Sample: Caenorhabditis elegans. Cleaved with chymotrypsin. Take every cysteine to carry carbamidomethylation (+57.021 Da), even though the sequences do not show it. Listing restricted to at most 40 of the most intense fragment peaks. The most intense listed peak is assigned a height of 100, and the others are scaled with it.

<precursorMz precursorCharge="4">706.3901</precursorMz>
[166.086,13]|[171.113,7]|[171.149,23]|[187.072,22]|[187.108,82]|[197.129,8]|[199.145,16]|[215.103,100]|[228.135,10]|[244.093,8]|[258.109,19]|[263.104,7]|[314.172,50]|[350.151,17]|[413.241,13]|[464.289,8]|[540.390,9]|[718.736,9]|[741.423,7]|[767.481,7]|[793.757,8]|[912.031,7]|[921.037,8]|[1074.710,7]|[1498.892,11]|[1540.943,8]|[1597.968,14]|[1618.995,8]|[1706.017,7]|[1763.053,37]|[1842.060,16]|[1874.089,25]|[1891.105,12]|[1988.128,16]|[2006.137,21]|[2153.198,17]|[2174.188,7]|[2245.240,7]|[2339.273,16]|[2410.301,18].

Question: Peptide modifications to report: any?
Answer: None.

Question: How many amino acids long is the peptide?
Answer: Residues: 26.

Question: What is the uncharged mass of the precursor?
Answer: From (m/z − 1.00728) × 4 we get 2821.531 Da.

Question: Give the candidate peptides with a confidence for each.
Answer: DVVVAGEFDQGSSSEKIQKLKIAKVF, very high, 99%

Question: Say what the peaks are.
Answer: 166.086 y1 +F; 197.129 y3^2 +KV; 464.289 y4 +A; 1074.710 y9; 1618.995 y14; 1706.017 y15 +S; 1763.053 y16 +G; 1891.105 y17 +Q; 2006.137 y18 +D; 2153.198 y19 +F; 2339.273 y21 +GE; 2410.301 y22 +A; 215.103 b2 +DV; 314.172 b3 +V; 413.241 b4 +V; 1874.089 y17-17; 1988.128 y18-18; 187.108 a2; 171.113 internal VA; 171.149 internal VV-28; 187.072 internal GE; 199.145 internal VV; 228.135 internal VAG; 244.093 internal DQ; 258.109 internal AGE; 263.104 internal FD